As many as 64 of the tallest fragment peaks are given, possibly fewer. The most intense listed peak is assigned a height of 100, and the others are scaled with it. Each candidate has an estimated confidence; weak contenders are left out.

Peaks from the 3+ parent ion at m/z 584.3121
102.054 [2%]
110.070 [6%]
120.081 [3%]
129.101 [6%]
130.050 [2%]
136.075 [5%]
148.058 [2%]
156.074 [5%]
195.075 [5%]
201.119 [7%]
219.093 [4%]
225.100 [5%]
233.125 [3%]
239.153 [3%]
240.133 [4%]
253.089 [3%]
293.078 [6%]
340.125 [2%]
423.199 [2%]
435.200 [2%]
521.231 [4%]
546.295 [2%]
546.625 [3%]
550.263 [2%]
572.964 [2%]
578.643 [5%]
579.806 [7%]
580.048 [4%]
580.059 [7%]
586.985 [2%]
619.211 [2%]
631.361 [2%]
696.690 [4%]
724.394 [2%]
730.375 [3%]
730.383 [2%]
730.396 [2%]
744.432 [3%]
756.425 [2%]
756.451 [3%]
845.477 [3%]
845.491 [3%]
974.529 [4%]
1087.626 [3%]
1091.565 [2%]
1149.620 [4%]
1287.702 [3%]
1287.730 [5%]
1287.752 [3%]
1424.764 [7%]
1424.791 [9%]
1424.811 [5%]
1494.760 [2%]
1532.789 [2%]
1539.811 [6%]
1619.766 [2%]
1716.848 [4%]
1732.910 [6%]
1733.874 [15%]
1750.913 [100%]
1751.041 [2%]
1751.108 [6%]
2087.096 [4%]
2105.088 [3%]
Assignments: 148.058 y1 +E; 219.093 y2 +A; 631.361 y5 +RQK; 744.432 y6 +L; 845.477 y7 +T; 974.529 y8 +E; 1087.626 y9 +I; 1287.730 y11 +SI; 1424.791 y12 +H; 1539.811 y13 +D; 546.295 y14^3+ +P; 1532.789 b13; 130.050 y1-H2O; 195.075 b2-NH3; 578.643 parent-NH3^3+; 1750.913 parent; 102.054 E immonium; 110.070 H immonium; 546.625 y14^3+ 13C
Top candidate: NPDHSIIETLRQKAE, high, 99%
Mods: none
Formula: C74H123N23O26
Calculated monoisotopic mass: 1749.9010 Da
Bond coverage: 11 of 14
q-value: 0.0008
Observed mass: 1749.914 Da
Order not shown by the fragments: S5-I6, R11-K13

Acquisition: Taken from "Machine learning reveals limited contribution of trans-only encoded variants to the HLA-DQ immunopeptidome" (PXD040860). Sample organism: Homo sapiens. Sample conditions: run type: fraction series; strain: IHW09061; material: HLA-homozygous B lymphoblastoid cells; medium: RPMI with 15% fetal bovine serum and sodium pyruvate; extract: HLA-DQ-bound peptides (SPVL3 antibody affinity eluate); fraction: RP-HPLC fraction 21. No digest: the peptides were measured without adding a protease. For these measurements the instrument was TripleTOF 5600.